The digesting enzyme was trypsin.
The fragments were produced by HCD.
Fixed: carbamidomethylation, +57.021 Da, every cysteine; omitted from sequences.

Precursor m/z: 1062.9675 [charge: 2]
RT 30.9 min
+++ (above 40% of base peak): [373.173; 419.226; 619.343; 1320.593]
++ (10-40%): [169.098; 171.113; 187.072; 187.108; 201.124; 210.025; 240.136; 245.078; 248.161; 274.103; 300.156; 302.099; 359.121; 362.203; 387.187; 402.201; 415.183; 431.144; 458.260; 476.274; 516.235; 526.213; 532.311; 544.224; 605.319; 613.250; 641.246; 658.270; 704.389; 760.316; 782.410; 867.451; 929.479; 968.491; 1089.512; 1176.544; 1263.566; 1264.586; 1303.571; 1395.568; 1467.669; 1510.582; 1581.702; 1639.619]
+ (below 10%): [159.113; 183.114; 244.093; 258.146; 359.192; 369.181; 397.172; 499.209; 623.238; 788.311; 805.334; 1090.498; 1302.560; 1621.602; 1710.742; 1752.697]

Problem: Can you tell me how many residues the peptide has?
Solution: 19 residues.

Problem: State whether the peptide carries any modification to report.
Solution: None.

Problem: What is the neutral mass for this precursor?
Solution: Neutral mass = 2 × (m/z − 1.00728) = 2123.920 Da.

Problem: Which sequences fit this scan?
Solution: LGEDENFGSSCFYSLGNTK (confidence 0.99)

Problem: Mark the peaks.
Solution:
| m/z | ion |
|---|---|
| 248.161 | y_2 |
| 362.203 | y_3 |
| 419.226 | y_4 |
| 532.311 | y_5 |
| 619.343 | y_6 |
| 782.410 | y_7 |
| 929.479 | y_8 |
| 1089.512 | y_9 |
| 1176.544 | y_10 |
| 1263.566 | y_11 |
| 1320.593 | y_12 |
| 1467.669 | y_13 |
| 1581.702 | y_14 |
| 1710.742 | y_15 |
| 171.113 | b_2 |
| 300.156 | b_3 |
| 415.183 | b_4 |
| 544.224 | b_5 |
| 658.270 | b_6 |
| 805.334 | b_7 |
| 402.201 | y_4-NH3 |
| 1303.571 | y_12-NH3 |
| 397.172 | b_4-H2O |
| 526.213 | b_5-H2O |
| 641.246 | b_6-NH3 |
| 788.311 | b_7-NH3 |
| 387.187 | a_4 |
| 516.235 | a_5 |
| 183.114 | internal SL-H2O |
| 187.072 | internal GE |
| 201.124 | internal SL |
| 240.136 | internal SLG-H2O |
| 244.093 | internal EN |
| 245.078 | internal ED |
| 258.146 | internal SLG |
| 302.099 | internal GED |
| 359.121 | internal DEN |
| 431.144 | internal GEDE |

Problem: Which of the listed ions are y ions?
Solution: y2, y3, y4, y5, y6, y7, y8, y9, y10, y11, y12, y13, y14 and y15.

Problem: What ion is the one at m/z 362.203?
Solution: m/z 362.203 corresponds to y_3, i.e. the last 3 residues (NTK), charge 1+.